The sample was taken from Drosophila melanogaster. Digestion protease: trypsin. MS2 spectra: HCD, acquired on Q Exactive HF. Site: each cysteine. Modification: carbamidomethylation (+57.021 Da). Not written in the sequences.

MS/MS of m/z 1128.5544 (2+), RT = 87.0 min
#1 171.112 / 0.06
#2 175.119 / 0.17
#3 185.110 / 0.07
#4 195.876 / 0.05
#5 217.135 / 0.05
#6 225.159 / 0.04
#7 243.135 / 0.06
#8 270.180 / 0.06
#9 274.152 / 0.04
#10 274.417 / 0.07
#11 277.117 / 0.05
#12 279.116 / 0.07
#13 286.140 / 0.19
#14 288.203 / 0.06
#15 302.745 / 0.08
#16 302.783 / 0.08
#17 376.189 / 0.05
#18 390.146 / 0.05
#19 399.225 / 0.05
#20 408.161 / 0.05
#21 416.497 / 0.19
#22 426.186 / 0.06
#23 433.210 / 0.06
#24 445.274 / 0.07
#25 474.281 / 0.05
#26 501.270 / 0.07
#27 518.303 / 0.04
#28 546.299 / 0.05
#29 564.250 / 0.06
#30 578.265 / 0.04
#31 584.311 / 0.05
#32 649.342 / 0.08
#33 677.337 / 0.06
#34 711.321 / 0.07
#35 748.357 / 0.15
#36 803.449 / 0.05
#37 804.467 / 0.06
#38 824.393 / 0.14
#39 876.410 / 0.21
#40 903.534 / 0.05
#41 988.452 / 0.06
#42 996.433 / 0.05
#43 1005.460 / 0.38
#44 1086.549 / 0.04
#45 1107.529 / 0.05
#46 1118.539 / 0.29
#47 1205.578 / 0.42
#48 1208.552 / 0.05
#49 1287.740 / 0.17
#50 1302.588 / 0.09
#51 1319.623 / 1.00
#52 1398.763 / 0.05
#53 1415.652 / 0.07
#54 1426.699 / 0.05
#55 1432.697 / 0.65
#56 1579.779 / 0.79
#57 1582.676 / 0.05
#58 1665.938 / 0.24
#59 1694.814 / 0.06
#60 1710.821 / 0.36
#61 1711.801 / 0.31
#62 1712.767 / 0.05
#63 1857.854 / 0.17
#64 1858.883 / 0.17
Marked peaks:
y1 +R	175.119
y2 +I	288.203
y3 +W	474.281
y5 +CN	748.357
y6 +Q	876.410
y7 +E	1005.460
y8 +L	1118.539
y9 +S	1205.578
y10 +N	1319.623
y11 +I	1432.697
y12 +F	1579.779
y13 +M	1710.821
y14 +F	1857.854
b2 +IG	171.112
b3 +V	270.180
b4 +E	399.225
b5 +F	546.299
b6 +M	677.337
b7 +F	824.393
y10-NH3	1302.588
y11-NH3	1415.652
internal-LE	243.135
internal-EF	277.117
internal-FM	279.116
internal-GVE	286.140
internal-VEF	376.189
internal-EFM-H2O	390.146
internal-EFM	408.161
internal-FMF	426.186
internal-GVEF	433.210
Candidate sequences:
#1 IGVEFMFINSLEQCNWIR (99%)
Molecular formula: C102H154N26O28S2; Calculated monoisotopic mass: 2255.0867 Da; Mass error: +3.3 ppm; Backbone bonds with an ion: 15 of 17; Source protein: 2-oxoglutarate dehydrogenase, mitochondrial (Ogdh1, A8JNU6); Neutral mass: 2255.094 Da; Residues whose order the peaks leave open: I1-G2, C14-N15